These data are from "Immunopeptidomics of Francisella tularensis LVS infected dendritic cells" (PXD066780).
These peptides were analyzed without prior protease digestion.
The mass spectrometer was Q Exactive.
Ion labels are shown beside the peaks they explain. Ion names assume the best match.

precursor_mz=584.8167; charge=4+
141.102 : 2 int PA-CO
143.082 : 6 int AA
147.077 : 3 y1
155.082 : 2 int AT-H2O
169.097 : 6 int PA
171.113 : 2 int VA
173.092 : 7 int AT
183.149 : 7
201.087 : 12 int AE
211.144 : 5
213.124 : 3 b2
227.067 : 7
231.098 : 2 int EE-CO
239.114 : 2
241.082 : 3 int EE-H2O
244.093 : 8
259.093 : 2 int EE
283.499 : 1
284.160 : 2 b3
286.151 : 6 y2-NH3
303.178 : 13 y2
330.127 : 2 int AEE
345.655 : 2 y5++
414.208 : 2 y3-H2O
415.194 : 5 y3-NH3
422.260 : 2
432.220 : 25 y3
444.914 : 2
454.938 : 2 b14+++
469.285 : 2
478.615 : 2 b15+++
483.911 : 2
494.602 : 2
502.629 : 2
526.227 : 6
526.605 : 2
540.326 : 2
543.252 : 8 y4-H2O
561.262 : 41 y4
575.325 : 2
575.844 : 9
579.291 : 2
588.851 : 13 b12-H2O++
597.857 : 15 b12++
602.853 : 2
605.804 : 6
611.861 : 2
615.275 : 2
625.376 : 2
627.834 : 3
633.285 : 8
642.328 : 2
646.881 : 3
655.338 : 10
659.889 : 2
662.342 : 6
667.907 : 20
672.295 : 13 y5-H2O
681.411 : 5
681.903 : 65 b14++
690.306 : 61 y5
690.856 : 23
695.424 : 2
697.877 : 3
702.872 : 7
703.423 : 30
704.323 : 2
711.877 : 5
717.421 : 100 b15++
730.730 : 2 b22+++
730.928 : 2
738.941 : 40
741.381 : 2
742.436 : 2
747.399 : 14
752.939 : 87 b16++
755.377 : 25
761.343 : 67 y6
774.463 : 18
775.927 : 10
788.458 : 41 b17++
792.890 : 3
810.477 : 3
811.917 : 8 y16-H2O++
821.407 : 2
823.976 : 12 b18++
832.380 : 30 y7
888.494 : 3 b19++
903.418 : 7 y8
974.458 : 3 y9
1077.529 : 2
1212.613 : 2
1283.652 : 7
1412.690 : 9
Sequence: [Acetyl]-AVAGAKRRAVATPAAAAAEEERQ
Confidence: 99%
Theoretical neutral mass: 2335.2357 Da; Explained intensity: 66%; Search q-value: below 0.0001; Protein match: Large neutral amino acids transporter small subunit 1 (Slc7a5, Q9Z127); Position in protein: 2-24; Protein's organism: Mus musculus; Stretches of unproven order: A1-V2, G4-T12, P13-A14